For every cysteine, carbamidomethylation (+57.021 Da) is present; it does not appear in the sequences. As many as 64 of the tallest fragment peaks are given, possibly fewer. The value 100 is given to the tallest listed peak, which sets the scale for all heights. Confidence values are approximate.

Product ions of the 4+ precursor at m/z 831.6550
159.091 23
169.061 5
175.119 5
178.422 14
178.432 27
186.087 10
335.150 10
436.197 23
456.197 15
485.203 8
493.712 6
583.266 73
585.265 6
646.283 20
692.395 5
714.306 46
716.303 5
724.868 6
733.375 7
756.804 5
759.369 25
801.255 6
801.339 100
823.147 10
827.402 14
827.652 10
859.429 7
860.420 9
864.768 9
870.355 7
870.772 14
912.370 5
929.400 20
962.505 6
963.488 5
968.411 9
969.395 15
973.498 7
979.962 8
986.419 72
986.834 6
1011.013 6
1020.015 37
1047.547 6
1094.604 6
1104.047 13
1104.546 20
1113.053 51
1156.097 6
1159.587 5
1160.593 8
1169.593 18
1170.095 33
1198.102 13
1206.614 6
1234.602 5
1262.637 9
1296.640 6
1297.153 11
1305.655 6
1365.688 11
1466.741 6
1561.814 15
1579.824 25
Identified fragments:
175.119 y1 +R
335.150 y2 +C
436.197 y3 +T
583.266 y4 +F
714.306 y5 +M
801.339 y6 +S
929.400 y7 +Q
986.419 y8 +G
493.712 y8^2
979.962 y16^2
963.488 b9
1365.688 b13
1466.741 b14 +T
1579.824 b15 +I
962.505 b18^2 +KES
1020.015 b19^2 +D
1113.053 b20^2 +W
1169.593 b21^2 +L
1198.102 b22^2 +G
1305.655 b24^2 +QS
870.772 b24^3
912.370 y7-17
456.197 y7-18^2
968.411 y8-18
969.395 y8-17
485.203 y8-17^2
1234.602 b12-18
724.868 b14-18^2
1561.814 b15-18
1011.013 b19-18^2
1104.047 b20-18^2
1104.546 b20-17^2
1160.593 b21-18^2
1296.640 b24-18^2
827.402 precursor-17^4
186.087 internal-GQ
159.091 imm W
827.652 precursor-17^4 isotope
1170.095 b21^2 isotope
1297.153 b24-18^2 isotope
Peptide matches:
- ESGPTTYKVTSTLTIKESDWLGQSMFTCR (confidence 0.99)
Mods: only the fixed ones | Intensity explained: 78% | Bonds covered: 15 of 28 | Species: Homo sapiens | Neutral mass: 3322.591 Da

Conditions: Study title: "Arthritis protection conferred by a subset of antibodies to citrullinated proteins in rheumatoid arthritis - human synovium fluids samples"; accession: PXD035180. Sample organism: Homo sapiens. Immunoprecipitated proteins in 2 M urea, reduced with DTT, alkylated with iodoacetamide, digested with LysC then trypsin, C18 desalted. Label-free nanoLC 80 min gradient on Orbitrap Fusion Lumos. The sample: material: synovial fluid, immunoprecipitated; clinical group: rheumatoid arthritis. The proteins had been digested by trypsin. The spectra come from Orbitrap Fusion Lumos, and fragmentation was by HCD.